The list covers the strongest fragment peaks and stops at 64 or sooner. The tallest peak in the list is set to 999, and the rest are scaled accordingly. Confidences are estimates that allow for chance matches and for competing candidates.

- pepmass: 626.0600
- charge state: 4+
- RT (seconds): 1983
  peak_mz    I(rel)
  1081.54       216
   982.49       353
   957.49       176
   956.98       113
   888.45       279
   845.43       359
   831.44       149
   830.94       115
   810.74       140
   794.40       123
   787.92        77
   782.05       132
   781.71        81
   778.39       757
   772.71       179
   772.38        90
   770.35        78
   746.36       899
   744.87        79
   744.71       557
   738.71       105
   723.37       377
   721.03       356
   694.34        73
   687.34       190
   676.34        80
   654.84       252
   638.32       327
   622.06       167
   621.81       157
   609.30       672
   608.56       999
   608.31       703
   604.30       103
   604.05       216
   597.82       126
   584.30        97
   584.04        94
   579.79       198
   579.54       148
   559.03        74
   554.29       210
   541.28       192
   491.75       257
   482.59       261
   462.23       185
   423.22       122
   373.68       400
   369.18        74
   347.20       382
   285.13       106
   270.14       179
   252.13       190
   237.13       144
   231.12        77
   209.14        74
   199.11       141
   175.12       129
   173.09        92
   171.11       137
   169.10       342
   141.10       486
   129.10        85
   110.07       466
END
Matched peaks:
175.12 y1 +R
347.20 y3 +AT
462.23 y4 +D
609.30 y5 +F
746.36 y6 +H
373.68 y6++
845.43 y7 +V
423.22 y7++
982.49 y8 +H
491.75 y8++
541.28 y9++ +V
597.82 y10++ +I
654.84 y11++ +N
723.37 y12++ +H
482.59 y12+++
830.94 y14++ +SK
554.29 y14+++
888.45 y15++ +D
956.98 y16++ +H
638.32 y16+++
687.34 y17+++ +F
721.03 y18+++ +T
744.71 y19+++ +A
778.39 y20+++ +T
584.04 y20++++
810.74 y21+++ +P
608.31 y21++++
169.10 b2 +AP
270.14 b3 +T
252.13 b3-H2O
141.10 a2
621.81 precursor-NH3++++
171.11 int(PT-CO)
173.09 int(TA)
199.11 int(PT)
209.14 int(VH-CO)
237.13 int(VH)
285.13 int(FH)
110.07 imm. H
608.56 y21++++ isotope
622.06 precursor-NH3++++ isotope
831.44 y14++ isotope
957.49 y16++ isotope
Possible identities:
1) APTATFHDSKHNIVHVHFDATR - 0.90
Modifications: none
Precursor error: -10.0 ppm
Protein match: WD repeat and FYVE domain-containing protein 2 (WDFY2, Q96P53)
Species: Homo sapiens
Precursor neutral mass: 2500.211 Da
Stretches of unproven order: S9-K10, A20-T21

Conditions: Source species: Homo sapiens. Proteolytic enzyme: trypsin. Fragmentation | HCD.